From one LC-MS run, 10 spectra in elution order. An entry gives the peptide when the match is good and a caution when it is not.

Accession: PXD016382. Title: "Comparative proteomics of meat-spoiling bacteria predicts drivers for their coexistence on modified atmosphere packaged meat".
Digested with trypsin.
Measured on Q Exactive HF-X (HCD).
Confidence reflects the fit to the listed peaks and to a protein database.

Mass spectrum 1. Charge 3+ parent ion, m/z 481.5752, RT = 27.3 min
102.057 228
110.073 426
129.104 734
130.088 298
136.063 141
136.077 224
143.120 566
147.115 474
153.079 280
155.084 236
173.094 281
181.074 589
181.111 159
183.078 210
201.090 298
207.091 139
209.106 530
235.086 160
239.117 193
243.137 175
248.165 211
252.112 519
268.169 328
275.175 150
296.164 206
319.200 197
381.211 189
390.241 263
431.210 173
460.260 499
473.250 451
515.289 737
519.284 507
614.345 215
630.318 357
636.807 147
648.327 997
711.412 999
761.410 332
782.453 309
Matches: no confident match
Precursor neutral mass: 1441.704 Da

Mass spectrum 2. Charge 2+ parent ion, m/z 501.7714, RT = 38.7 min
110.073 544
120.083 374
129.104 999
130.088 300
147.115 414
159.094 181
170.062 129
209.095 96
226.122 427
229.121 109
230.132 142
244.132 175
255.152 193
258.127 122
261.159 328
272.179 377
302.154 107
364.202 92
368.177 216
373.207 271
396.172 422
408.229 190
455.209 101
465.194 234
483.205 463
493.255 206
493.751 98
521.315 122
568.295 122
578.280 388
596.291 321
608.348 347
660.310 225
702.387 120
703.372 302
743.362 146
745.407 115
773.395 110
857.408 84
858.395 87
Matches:
#1 WIAEQ[+0.9840]AGVK [doubtful, 25%]
#2 WIDVVENK [doubtful, 15%]
The fragments do not clearly separate these candidates.
Precursor neutral mass: 1001.528 Da
Fragment matches (first sequence):
130.088: y1-NH3
147.115: y1
159.094: Imm-W
272.179: a2
493.255: p-NH3 2+
703.372: y7

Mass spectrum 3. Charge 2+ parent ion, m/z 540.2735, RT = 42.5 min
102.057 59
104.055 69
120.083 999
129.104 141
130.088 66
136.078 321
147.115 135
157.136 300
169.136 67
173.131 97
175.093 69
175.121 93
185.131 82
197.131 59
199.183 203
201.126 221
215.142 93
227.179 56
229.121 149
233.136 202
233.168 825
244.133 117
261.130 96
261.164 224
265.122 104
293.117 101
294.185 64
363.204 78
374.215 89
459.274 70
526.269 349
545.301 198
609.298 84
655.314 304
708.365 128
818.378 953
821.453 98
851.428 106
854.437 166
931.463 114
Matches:
#1 FLYEYSTR at M+1 [fairly confident, 90%]
Chemical formula: C51H71N11O15
Precursor neutral mass: 1078.532 Da (M+1 peak)
Order taken from the database: S6-T7
Fragment matches:
102.057: Imm-E
120.083: Imm-F
136.078: Imm-Y
175.121: y1
233.168: a2
261.164: b2
265.122: int(YE-CO)
293.117: int(YE)
363.204: y3
526.269: y4
655.314: y5
818.378: y6
931.463: y7

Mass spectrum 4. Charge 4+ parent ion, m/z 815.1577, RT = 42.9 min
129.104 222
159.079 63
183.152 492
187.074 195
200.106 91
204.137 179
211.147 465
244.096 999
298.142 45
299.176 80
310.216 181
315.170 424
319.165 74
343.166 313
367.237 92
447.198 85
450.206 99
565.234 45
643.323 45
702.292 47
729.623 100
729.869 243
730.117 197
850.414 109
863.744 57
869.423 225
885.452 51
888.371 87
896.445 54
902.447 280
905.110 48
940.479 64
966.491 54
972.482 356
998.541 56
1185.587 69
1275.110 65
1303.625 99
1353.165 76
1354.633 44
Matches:
#1 DAGVPIVGPSANTSGKPSPTTAQHVWHDMS[+27.9949]GK [tentative, 40%]
Precursor neutral mass: 3256.602 Da
Fragment matches:
129.104: y1-H2O
159.079: a2
183.152: int(PI-CO)
187.074: b2
200.106: int(AQ)
204.137: y2
211.147: int(PI)
244.096: b3
310.216: int(VPI)
315.170: a4
319.165: y3
343.166: b4
367.237: int(GVPI)
450.206: y4
565.234: y5
702.292: y6
850.414: y24 3+
869.423: y25 3+
888.371: y7
902.447: y26 3+
972.482: y28 3+
1275.110: y24 2+
1303.625: y25 2+
1353.165: y26 2+

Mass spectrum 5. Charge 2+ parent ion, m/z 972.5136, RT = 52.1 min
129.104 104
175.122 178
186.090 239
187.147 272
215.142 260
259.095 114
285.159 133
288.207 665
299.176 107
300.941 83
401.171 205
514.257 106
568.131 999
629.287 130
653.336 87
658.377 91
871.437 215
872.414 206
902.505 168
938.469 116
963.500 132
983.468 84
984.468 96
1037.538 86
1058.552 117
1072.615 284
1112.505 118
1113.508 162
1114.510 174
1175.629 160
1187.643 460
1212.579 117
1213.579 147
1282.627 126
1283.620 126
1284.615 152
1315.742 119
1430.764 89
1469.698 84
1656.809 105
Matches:
#1 AAEELDKN[+0.9840]GISAEVLDLR [fairly confident, 90%]
Chemical formula: C82H138N22O32
Precursor neutral mass: 1943.013 Da
Order taken from the database: A1-E4, G9-I10, S11-D16
Fragment matches:
175.122: y1
259.095: int(EE)
288.207: y2
401.171: b4
514.257: b5
629.287: b6
658.377: y12 2+
872.414: b8
902.505: y8
963.500: p-H2O 2+
1072.615: y10
1187.643: y11
1315.742: y12
1430.764: y13
1656.809: b16

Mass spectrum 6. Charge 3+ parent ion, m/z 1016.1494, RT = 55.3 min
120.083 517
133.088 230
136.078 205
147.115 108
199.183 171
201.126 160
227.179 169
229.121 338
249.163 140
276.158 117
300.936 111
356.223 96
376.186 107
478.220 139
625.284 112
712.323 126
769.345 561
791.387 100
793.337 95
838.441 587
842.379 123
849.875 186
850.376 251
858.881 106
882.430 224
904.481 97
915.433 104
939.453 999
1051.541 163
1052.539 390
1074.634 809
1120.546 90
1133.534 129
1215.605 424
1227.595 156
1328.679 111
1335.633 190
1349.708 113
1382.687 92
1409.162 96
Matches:
#1 IDFSESTSQ[+0.9840]HPEQETIYIGLGSFSDEK at M+1 [tentative, 45%]
#2 IDFSESTSQHPEQ[+0.9840]ETIYIGLGSFSDEK at M+1 [tentative, 45%]
Precursor neutral mass: 3045.426 Da (M+1 peak)
Fragment matches (first sequence):
120.083: Imm-F
136.078: Imm-Y
147.115: y1
201.126: a2
229.121: b2
276.158: y2
478.220: y4
625.284: y5
712.323: y6
769.345: y7
850.376: b15-H2O 2+
882.430: y8
939.453: y9
1052.539: y10
1133.534: y20 2+
1215.605: y11
1328.679: y12
1335.633: y24 2+
1409.162: y25 2+

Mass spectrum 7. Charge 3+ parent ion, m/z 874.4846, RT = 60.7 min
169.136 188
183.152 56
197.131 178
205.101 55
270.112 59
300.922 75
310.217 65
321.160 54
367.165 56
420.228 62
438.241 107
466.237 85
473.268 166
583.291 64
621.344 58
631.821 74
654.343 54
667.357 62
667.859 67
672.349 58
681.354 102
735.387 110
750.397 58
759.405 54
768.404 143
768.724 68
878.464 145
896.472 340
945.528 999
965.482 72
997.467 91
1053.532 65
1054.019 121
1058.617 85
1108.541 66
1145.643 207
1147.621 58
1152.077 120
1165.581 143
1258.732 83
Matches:
#1 EIGFHLAQPDGPVLSLPINFQAQK at M+2 [fairly confident, 90%]
Chemical formula: C121H187N31O34
Precursor neutral mass: 2620.432 Da (M+2 peak)
Order taken from the database: E1-Q8, P9-G11, P17-I18, F20-K24
Fragment matches:
169.136: int(PV-CO)
197.131: int(PV)
205.101: int(GF)
270.112: int(PDG)
310.217: int(PVL)
367.165: int(PDGP)
466.237: int(PDGPV)
473.268: y8 2+
583.291: b11 2+
621.344: y5
631.821: b12 2+
672.349: b13-H2O 2+
681.354: b13 2+
735.387: y6
750.397: b7-H2O
878.464: b8-H2O
896.472: b8
945.528: y8
1058.617: y9
1145.643: y10
1165.581: b11
1258.732: y11

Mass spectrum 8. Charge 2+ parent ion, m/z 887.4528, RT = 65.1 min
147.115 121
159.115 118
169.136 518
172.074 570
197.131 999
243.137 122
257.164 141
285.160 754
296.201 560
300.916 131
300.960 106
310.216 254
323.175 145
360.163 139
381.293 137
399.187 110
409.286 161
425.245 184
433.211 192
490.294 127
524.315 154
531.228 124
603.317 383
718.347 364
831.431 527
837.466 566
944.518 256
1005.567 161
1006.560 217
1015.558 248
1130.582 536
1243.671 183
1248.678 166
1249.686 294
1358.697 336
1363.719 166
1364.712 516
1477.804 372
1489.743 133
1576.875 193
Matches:
#1 GNLMDIDAIIDGLNS[+27.9949]GK [fairly confident, 85%]
Chemical formula: C74H124N20O28S
Precursor neutral mass: 1772.891 Da
Order taken from the database: G1-N2, G12-L13, N14-G16
Fragment matches:
147.115: y1
172.074: b2
257.164: a3
285.160: b3
360.163: int(LMD)
433.211: y4
531.228: b5
603.317: y6
718.347: y7
831.431: y8
944.518: y9
1015.558: y10
1130.582: y11
1243.671: y12
1358.697: y13
1489.743: y14

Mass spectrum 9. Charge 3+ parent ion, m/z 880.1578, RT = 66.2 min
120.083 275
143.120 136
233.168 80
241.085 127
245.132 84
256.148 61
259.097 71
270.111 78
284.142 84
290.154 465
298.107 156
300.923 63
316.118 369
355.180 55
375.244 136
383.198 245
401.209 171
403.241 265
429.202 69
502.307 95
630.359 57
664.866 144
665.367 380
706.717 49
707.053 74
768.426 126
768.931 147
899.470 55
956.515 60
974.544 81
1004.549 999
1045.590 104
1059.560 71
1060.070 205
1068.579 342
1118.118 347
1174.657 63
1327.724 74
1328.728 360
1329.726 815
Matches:
#1 AAFIVQPLFDYLSQPRPTALFSR at M+1 [fairly confident, 90%]
Chemical formula: C125H189N31O32
Precursor neutral mass: 2637.452 Da (M+1 peak)
Order taken from the database: A1-F3, P7-L8, F9-D10, Y11-R23
Fragment matches:
120.083: Imm-F
245.132: y2-NH3
290.154: b3
375.244: a4
403.241: b4
502.307: b5
630.359: b6
768.426: y13 2+
768.931: y13 2+ 13C
899.470: y15 2+
1004.549: y17 2+
1059.560: y18-H2O 2+
1060.070: y18-NH3 2+
1068.579: y18 2+
1118.118: y19 2+
1174.657: y20 2+

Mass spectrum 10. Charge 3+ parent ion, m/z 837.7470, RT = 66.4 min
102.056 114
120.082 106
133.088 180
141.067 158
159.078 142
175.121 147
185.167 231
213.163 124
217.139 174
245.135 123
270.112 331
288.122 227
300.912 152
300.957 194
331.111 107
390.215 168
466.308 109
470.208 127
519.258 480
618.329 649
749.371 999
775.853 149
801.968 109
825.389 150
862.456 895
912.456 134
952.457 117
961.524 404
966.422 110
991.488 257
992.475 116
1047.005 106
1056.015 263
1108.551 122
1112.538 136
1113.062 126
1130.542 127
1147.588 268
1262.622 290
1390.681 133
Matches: unassigned
Precursor neutral mass: 2510.219 Da